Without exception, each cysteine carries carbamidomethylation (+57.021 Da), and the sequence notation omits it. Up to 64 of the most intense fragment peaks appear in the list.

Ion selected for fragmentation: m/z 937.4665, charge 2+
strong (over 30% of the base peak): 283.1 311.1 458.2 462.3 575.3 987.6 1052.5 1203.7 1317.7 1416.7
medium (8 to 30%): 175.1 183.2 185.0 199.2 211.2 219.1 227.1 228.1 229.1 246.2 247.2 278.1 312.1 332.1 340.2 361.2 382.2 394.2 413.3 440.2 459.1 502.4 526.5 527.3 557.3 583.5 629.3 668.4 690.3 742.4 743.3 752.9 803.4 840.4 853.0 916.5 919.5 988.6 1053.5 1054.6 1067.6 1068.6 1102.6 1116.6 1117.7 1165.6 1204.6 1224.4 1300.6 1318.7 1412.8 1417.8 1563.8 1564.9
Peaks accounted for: 246.2 = y2 +VK | 361.2 = y3 +D | 462.3 = y4 +T | 575.3 = y5 +I | 690.3 = y6 +D | 803.4 = y7 +L | 916.5 = y8 +I | 987.6 = y9 +A | 1116.6 = y10 +E | 1203.7 = y11 +S | 1317.7 = y12 +N | 1416.7 = y13 +V | 1563.8 = y14 +F | 311.1 = b2 +M(+15.99)Y | 458.2 = b3 +F | 1412.8 = b12 | 1300.6 = y12-NH3 | 440.2 = b3-H2O | 283.1 = a2 | 557.3 = b4 or y5-H2O | 459.1 = b3 isotope | 988.6 = y9 isotope | 1117.7 = y10 isotope | 1204.6 = y11 isotope | 1318.7 = y12 isotope | 1417.8 = y13 isotope | 1564.9 = y14 isotope
Putative IDs:
1. M(+15.99)YFVNSEAILDITDVK (almost certain)
Error: +0.3 ppm; Matched intensity: 58%; Measured neutral mass: 1872.918 Da

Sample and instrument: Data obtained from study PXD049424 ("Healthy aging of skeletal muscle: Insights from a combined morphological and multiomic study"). Organism(s): Homo sapiens. Recorded for this sample: material: skeletal muscle biopsy; clinical group: healthy (no neuromuscular disorder); extract: whole tissue protein lysate, tryptic digest. The protein sample was treated with trypsin for digestion. MS2 spectra: HCD, acquired on Orbitrap Fusion Lumos. MS2 resolution: low (0.5 m/z tolerance).